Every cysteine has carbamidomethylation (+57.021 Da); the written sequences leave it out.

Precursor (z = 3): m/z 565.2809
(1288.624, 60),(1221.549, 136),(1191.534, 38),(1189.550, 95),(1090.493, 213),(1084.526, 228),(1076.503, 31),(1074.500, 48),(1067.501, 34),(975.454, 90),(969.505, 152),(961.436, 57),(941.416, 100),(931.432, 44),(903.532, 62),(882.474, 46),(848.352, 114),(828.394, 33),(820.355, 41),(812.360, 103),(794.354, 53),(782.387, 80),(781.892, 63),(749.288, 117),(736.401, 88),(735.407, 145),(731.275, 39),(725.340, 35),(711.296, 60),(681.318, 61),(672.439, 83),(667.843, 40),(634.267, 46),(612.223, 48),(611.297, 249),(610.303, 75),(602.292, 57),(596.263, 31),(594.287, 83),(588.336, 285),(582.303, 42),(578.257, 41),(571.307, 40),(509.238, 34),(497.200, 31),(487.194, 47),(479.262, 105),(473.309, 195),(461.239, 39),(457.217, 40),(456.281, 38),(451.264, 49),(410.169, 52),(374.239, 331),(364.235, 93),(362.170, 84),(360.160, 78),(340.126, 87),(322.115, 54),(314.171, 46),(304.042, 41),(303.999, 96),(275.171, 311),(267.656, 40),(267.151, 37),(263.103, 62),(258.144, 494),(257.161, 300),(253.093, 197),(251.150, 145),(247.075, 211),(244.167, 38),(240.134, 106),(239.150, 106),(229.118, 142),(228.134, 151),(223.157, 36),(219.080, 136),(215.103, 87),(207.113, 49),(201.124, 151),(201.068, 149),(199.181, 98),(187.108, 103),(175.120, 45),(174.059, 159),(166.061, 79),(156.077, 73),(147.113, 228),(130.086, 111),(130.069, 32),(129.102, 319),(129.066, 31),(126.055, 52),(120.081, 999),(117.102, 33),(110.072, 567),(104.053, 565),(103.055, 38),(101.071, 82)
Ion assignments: 120.08 imm F | 110.07 imm H | 104.05 imm M | 258.14 y2-NH3 | 374.24 y3 | 129.10 y1-H2O | 275.17 y2 | 257.16 y2-H2O | 588.34 y5 | 611.30 y10++ | 1084.53 y9 | 147.11 y1 | 247.08 b2 | 253.09 HN[Deamidated] internal | 473.31 y4 | 969.51 y8 | 228.13 VQ internal | 201.12 DI-CO internal | 251.15 IH internal | 735.41 y6 | 229.12 DI internal | 219.08 a2 | 130.09 y1-NH3 | 479.26 DIIH internal | 812.36 b7 | 187.11 DV-CO internal | 941.42 b8-H2O | 364.24 IIH internal | 215.10 DV internal | 340.13 HN[Deamidated]S internal | 362.17 FDV internal | 101.07 imm Q | 782.39 y13++ isotope | 360.16 b3 | 610.30 b5 | 781.89 y13++ | 263.10 FD internal | 602.29 y10-H2O++ | 322.12 HN[Deamidated]S-H2O internal | 794.35 b7-H2O | 410.17 FFD internal | 487.19 HN[Deamidated]SF internal | 314.17 DVV internal | 882.47 y7 | 582.30 a5 | 667.84 y11++ | 571.31 y5-NH3 | 461.24 FDVV internal | 456.28 y4-NH3 | 223.16 IH-CO internal | 509.24 FFDV internal | 1067.50 y9-NH3 | 497.20 N[Deamidated]SFF internal
Peptide call: MDIIHN[Deamidated]SFFDVVQK
Posterior probability: 99%
Modified residues: deamidation on N6; Intensity explained: 73%; Bonds covered: 13 of 13; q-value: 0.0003; Source protein: Chemotaxis phosphatase CheX-like domain-containing protein (HCBAA847_1806, A0AAI8QGU3); Location: 1-14; Neutral mass: 1692.821 Da; Stretches of unproven order: none

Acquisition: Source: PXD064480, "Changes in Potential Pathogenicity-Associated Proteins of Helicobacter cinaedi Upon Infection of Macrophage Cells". The biological source of the sample is Helicobacter cinaedi CCUG 18818 = ATCC BAA-847. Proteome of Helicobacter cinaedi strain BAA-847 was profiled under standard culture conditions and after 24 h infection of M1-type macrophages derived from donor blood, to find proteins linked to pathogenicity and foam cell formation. Experimental condition: strain: ATCC BAA-847. Digest: trypsin. The mass spectrometer used for acquisition was Q Exactive HF.